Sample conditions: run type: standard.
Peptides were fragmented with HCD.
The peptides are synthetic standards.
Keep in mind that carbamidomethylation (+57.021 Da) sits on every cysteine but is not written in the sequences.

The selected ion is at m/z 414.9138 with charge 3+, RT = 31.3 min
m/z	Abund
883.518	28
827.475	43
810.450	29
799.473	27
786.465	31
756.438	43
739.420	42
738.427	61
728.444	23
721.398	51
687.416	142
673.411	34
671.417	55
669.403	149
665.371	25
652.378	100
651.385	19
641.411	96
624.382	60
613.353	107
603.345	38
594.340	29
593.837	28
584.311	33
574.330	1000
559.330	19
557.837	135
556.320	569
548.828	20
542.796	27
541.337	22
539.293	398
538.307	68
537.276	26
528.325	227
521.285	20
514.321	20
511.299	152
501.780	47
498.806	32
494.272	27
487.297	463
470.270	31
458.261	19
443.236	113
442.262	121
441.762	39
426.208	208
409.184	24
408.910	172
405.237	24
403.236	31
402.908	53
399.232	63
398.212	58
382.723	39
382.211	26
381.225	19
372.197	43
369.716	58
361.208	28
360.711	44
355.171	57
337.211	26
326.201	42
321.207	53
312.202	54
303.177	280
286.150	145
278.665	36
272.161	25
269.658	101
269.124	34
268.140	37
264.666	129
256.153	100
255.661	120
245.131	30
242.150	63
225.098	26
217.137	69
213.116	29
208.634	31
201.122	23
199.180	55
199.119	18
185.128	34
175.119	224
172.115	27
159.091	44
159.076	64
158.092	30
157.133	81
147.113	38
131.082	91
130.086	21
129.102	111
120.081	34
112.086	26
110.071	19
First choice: QSRALLSALQR
Est. probability: 0.99
Next best: -
Modifications: none
Chemical formula: C52H95N19O16
Calculated mass: 1241.7204 Da
Mass error: -0.7 ppm
Neutral mass: 1241.720 Da
Order not fixed by the main ion series: none
Matched peaks: 112.086 -> immonium R-NH3 | 131.082 -> int(SA-CO) | 157.133 -> int(AL-CO) | 158.092 -> y1-NH3+ | 159.076 -> int(SA) | 175.119 -> y1+ | 185.128 -> int(AL) | 201.122 -> int(LS) | 208.634 -> y3++ | 213.116 -> b4-H2O++ | 242.150 -> int(LQ) | 269.658 -> b5-H2O++ | 272.161 -> int(LSA) | 278.665 -> b5++ | 286.150 -> y2-NH3+ | 303.177 -> y2+ | 326.201 -> b6-H2O++ | 355.171 -> b3-NH3+ | 369.716 -> b7-H2O++ | 372.197 -> b3+ | 399.232 -> y3-NH3+ | 405.237 -> b8-H2O++ | 408.910 -> prec-H2O+++ | 426.208 -> b4-NH3+ | 443.236 -> b4+ | 470.270 -> y4-NH3+ | 487.297 -> y4+ | 514.321 -> y9++ | 528.325 -> a5+ | 538.307 -> b5-H2O+ | 539.293 -> b5-NH3+ | 548.828 -> y10-H2O++ | 556.320 -> b5+ | 557.837 -> y10++ | 574.330 -> y5+ | 641.411 -> a6+ | 652.378 -> b6-NH3+ | 669.403 -> b6+ | 687.416 -> y6+ | 728.444 -> a7+ | 738.427 -> b7-H2O+ | 756.438 -> b7+ | 799.473 -> a8+ | 810.450 -> b8-NH3+ | 827.475 -> b8+